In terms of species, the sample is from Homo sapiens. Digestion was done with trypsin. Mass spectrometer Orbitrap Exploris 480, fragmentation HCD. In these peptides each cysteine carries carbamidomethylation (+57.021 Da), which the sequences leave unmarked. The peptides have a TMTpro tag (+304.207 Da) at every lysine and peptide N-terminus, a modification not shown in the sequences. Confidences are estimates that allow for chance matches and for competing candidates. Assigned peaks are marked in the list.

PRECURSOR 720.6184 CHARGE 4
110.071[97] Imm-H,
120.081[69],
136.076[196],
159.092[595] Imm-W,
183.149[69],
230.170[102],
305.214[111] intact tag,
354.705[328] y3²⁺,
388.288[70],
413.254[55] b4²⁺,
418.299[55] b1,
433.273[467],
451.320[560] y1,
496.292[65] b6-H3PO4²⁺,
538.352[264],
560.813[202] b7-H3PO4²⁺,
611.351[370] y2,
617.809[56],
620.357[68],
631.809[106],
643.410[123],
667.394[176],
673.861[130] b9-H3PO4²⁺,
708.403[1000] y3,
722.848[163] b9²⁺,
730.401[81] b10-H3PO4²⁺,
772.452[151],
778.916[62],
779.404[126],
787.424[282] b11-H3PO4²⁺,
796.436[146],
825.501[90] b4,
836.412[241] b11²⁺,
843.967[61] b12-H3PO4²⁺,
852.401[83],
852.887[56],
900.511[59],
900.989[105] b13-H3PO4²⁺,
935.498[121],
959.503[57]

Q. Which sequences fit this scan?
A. LNHRPS(ph)EPELNLNSWPCK [very strong]